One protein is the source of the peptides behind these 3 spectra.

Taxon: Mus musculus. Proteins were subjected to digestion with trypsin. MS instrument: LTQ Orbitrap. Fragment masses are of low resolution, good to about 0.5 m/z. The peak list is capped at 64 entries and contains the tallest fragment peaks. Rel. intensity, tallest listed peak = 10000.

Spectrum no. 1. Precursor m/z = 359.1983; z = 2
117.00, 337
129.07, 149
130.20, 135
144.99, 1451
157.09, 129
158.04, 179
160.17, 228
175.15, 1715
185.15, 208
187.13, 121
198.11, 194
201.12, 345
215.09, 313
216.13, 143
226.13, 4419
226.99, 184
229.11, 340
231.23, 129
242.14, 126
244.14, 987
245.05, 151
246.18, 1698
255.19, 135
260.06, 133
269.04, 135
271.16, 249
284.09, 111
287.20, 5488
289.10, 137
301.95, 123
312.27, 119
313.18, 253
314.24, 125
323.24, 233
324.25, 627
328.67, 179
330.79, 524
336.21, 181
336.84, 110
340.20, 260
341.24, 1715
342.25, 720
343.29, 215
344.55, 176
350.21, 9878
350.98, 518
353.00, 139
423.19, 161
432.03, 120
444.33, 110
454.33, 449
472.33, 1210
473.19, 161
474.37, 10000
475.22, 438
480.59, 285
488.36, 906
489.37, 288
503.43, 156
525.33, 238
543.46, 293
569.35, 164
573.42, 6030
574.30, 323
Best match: GSVDLAR
How sure: 95%
Also possible: -
Peak assignments:
* 144.99 = b2
* 175.15 = y1
* 226.13 = b3-H2O
* 244.14 = b3
* 246.18 = y2
* 287.20 = y5²⁺
* 330.79 = y6²⁺
* 341.24 = b4-H2O or y3-H2O
* 350.21 = precursor-H2O²⁺
* 454.33 = b5-H2O
* 472.33 = b5
* 473.19 = b5 iso1
* 474.37 = y4
* 475.22 = y4 iso1
* 525.33 = b6-H2O
* 543.46 = b6
* 573.42 = y5
* 574.30 = y5 iso1

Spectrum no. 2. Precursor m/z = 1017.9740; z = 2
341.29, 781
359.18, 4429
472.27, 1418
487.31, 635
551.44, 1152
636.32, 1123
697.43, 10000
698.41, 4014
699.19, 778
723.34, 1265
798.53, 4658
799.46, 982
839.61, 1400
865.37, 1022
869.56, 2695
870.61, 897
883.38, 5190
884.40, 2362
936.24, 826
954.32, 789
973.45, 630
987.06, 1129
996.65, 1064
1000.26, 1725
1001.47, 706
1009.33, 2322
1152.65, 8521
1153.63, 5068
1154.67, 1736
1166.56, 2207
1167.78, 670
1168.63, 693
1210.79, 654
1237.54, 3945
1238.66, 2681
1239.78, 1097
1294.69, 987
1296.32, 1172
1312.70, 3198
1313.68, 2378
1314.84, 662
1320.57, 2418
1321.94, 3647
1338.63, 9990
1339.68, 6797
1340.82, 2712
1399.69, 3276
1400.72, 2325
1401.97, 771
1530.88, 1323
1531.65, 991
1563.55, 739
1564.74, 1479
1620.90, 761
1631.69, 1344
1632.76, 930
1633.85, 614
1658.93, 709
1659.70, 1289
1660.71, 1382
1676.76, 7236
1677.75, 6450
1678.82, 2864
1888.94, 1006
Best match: KGSMTMSC[Carbamidomethyl]PWATPQLPDK
How sure: 99%
Also possible: -
Peak assignments:
* 341.29 = y3-H2O
* 359.18 = y3
* 472.27 = y4
* 487.31 = b5-H2O
* 636.32 = b6
* 697.43 = y6
* 698.41 = y6 iso1
* 723.34 = b7
* 798.53 = y7
* 799.46 = y7 iso1
* 865.37 = b8-H2O
* 869.56 = y8
* 870.61 = y8 iso1
* 883.38 = b8
* 884.40 = b8 iso1
* 1009.33 = precursor-H2O²⁺
* 1152.65 = y10
* 1153.63 = y10 iso1
* 1166.56 = b10
* 1237.54 = b11
* 1238.66 = b11 iso1
* 1294.69 = y11-H2O
* 1312.70 = y11
* 1313.68 = y11 iso1
* 1320.57 = b12-H2O
* 1338.63 = b12
* 1339.68 = b12 iso1
* 1399.69 = y12
* 1400.72 = y12 iso1
* 1530.88 = y13
* 1563.55 = b14
* 1631.69 = y14
* 1632.76 = y14 iso1
* 1658.93 = b15-H2O
* 1659.70 = b15-NH3
* 1660.71 = b15-NH3 iso1
* 1676.76 = b15
* 1677.75 = b15 iso1
* 1888.94 = b17

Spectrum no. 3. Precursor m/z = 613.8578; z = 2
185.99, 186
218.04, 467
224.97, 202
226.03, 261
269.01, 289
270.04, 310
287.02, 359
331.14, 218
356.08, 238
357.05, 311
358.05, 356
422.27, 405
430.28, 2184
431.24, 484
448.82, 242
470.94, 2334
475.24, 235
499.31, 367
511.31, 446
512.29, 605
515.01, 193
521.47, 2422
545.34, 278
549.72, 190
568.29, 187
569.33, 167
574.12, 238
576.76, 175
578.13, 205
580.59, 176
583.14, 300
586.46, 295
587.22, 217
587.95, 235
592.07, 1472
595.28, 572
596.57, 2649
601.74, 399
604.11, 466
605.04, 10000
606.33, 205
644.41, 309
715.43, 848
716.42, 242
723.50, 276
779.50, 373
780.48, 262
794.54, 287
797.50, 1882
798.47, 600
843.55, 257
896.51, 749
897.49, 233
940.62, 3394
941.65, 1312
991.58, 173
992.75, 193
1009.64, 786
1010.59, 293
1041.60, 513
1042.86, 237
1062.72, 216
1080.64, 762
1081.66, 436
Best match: GQTPKAVDVLAK
How sure: 99%
Also possible: -
Peak assignments:
* 218.04 = y2
* 270.04 = b3-NH3
* 331.14 = y3
* 422.27 = y8²⁺
* 430.28 = y4
* 431.24 = y4 iso1
* 470.94 = y9²⁺
* 512.29 = b5
* 521.47 = y10²⁺
* 545.34 = y5
* 605.04 = precursor-H2O²⁺
* 644.41 = y6
* 715.43 = y7
* 716.42 = y7 iso1
* 779.50 = b8-H2O
* 797.50 = b8
* 798.47 = b8 iso1
* 843.55 = y8
* 896.51 = b9
* 897.49 = b9 iso1
* 940.62 = y9
* 941.65 = y9 iso1
* 991.58 = b10-H2O
* 1009.64 = b10
* 1010.59 = b10 iso1
* 1041.60 = y10
* 1080.64 = b11
* 1081.66 = b11 iso1

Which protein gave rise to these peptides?
Monofunctional C1-tetrahydrofolate synthase, mitochondrial (Mthfd1l, Q3V3R1).

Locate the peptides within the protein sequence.
KGSMTMSCPWATPQLPDK (242-259), GQTPKAVDVLAK (367-378), GSVDLAR (836-842).

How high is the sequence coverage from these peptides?
37 out of 977 residues (4%).